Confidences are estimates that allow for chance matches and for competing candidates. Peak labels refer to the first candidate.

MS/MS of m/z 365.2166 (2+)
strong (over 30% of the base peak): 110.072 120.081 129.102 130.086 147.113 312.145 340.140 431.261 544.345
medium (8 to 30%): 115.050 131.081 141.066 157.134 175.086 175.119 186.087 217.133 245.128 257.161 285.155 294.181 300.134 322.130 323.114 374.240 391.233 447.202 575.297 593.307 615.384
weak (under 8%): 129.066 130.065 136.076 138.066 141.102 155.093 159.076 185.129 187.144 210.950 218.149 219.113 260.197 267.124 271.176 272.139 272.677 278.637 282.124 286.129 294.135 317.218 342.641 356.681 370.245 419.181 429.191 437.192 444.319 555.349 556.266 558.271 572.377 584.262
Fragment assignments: 147.113 is y1 +K | 260.197 is y2 +I | 317.218 is y3 +G | 374.240 is y4 +G | 431.261 is y5 +G | 544.345 is y6 +L | 272.677 is y6²⁺ | 615.384 is y7 +A | 115.050 is b2 +GG | 186.087 is b3 +A | 129.102 is y1-H2O | 130.086 is y1-NH3 | 285.155 is internal-LGGG
Best match: GGALGGGIK
Probability: 0.99
Chemical formula: C31H56N10O10
Mass error: +0.8 ppm
Cleavages seen: 7 of 8
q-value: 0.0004
Protein: Uncharacterized conserved protein (A0A0F7SJQ7)
Protein positions: 50-58
Protein's organism: Phaffia rhodozyma

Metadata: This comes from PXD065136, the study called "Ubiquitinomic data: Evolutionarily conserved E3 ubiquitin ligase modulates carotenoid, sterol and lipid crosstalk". The sample was taken from Phaffia rhodozyma. The sample: strain: CBS 6938; genotype: wild type; material: cells; time: 12 h culture; extract: K-ε-GG ubiquitin remnant peptide enrichment. The sample was digested using trypsin. Instrument used: Q Exactive HF-X. Fragmentation used: HCD.